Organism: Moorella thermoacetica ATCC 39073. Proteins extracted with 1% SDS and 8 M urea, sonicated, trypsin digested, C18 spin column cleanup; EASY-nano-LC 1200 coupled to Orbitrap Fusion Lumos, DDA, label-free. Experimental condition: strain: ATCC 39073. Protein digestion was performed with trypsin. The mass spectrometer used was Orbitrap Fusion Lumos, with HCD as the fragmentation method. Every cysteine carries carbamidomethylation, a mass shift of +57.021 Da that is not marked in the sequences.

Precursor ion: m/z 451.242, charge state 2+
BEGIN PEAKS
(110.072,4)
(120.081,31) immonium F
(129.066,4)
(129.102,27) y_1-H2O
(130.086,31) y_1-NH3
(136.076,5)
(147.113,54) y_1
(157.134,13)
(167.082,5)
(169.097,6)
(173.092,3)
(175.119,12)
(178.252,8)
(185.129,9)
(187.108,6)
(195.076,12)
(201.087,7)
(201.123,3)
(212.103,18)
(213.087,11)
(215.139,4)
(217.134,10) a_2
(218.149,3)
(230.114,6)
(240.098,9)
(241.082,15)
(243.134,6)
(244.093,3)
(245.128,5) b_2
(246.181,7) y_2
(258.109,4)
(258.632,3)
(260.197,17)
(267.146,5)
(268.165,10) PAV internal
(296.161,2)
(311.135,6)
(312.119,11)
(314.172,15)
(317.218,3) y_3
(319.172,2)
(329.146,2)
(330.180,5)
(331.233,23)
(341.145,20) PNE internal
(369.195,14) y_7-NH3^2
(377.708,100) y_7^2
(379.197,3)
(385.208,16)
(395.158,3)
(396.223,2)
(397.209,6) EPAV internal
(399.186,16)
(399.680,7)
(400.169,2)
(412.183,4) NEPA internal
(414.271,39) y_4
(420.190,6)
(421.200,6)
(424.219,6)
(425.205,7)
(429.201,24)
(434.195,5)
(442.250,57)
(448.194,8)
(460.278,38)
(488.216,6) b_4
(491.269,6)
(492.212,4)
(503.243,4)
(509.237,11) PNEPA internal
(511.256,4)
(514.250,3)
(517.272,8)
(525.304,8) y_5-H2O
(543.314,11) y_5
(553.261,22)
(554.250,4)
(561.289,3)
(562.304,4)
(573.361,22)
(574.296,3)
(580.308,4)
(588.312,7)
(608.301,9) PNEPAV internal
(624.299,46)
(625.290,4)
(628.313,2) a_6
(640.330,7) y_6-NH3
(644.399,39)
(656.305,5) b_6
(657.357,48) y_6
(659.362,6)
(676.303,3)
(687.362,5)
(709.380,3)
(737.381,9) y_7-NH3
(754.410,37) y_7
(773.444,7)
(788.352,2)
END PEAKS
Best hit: FPNEPAVK
Confidence in the match: 99%
Mods: none
Monoisotopic mass: 900.4705 Da
Matched intensity: 43%
Bond coverage: 7 of 7
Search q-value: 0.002
Neutral mass: 900.469 Da
Apparently also in the isolation window: QEALEAIK (2+), giving b_2 at 258.109 | y_2 at 260.197 | b_3 at 329.146 | y_3 at 331.233 | y_4 at 460.278 | y_5 at 573.361 | y_6 at 644.399 | y_7 at 773.444